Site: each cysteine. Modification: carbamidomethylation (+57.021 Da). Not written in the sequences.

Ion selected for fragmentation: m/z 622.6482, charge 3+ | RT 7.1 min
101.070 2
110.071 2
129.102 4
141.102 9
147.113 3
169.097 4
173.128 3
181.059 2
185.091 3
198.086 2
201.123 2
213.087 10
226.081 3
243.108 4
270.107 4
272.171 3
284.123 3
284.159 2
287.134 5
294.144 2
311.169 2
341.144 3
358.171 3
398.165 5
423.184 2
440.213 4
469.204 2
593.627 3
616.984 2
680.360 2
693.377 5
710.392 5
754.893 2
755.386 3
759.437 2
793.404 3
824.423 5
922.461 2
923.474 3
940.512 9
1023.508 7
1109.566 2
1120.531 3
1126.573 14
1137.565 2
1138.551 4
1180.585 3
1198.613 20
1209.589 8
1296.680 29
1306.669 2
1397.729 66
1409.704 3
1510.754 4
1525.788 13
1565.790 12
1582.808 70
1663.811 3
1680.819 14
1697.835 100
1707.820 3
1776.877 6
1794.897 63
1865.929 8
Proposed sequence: APDGQTVAGEVMGPQRPR
Chance of being right: 99%
PTMs: none; Molecular formula: C77H128N26O26S; Bond coverage: 9 of 17; Measured neutral mass: 1864.923 Da; Order not shown by the fragments: V7-A8, G9-E10, V11-R16, P17-R18
Fragment assignments:
101.070 Q immonium
141.102 a2
169.097 b2
173.128 internal-TV-CO
185.091 internal-PD-CO
201.123 internal-TV
213.087 internal-PD
270.107 internal-PDG
272.171 y2
284.123 b3
287.134 internal-GQT
341.144 b4
398.165 internal-PDGQ
469.204 b5
693.377 y6-NH3
824.423 y7-NH3
940.512 y8
1126.573 y10
1180.585 y11-NH3
1296.680 y12
1397.729 y13
1525.788 y14
1565.790 y15-NH3
1582.808 y15
1680.819 y16-NH3
1697.835 y16
1776.877 y17-H2O
1794.897 y17
1865.929 prec

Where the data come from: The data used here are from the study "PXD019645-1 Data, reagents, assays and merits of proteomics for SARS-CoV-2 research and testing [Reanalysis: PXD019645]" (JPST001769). The digestion used trypsin. Spectra were acquired on Orbitrap Fusion Lumos.